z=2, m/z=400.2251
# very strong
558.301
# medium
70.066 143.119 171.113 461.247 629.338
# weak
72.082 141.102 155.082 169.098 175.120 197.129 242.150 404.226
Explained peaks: 175.12 = y1 +R, 404.23 = y4 +GAT, 461.25 = y5 +G, 558.30 = y6 +P, 629.34 = y7 +A, 171.11 = b2 +AV, 242.15 = b3 +A, 143.12 = a2, 141.10 = AP-CO internal, 155.08 = PG internal, 169.10 = AP internal, 70.07 = Imm-P, 72.08 = Imm-V
Best candidate: AVAPGGATR (0.99)
Modified residues: none | Calculated mass: 798.4348 Da | Precursor error: +1.1 ppm | Protein's organism: Homo sapiens | Order taken from the database: A1-V2, G6-T8

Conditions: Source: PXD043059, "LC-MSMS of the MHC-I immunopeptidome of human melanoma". Sample origin: Homo sapiens. Sample details: extract: MHC class I immunoprecipitated peptides. No enzymatic digestion preceded the measurement of these peptides. The experiment used orbitrap as its mass spectrometer.